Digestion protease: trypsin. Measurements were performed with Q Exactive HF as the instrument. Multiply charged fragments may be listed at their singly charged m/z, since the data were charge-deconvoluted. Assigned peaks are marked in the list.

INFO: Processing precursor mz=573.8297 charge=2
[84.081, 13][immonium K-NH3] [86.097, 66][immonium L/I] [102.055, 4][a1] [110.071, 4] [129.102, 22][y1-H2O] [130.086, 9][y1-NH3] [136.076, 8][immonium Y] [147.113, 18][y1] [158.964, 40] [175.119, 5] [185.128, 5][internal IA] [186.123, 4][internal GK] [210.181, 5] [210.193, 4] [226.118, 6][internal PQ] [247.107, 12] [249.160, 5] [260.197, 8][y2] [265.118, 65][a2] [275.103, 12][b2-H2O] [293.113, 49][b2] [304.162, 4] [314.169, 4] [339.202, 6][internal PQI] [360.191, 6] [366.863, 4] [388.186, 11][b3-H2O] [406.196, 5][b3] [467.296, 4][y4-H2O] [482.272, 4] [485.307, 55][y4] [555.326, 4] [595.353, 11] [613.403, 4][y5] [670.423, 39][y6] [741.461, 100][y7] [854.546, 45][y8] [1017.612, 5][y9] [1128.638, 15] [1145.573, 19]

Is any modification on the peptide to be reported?
No reportable modification.

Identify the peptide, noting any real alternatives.
EYIAGKPQIK
Certainty: very high, 99%
Could also be: none

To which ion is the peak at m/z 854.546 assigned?
m/z 854.546: y8, the last 8 residues (IAGKPQIK), charge 1+.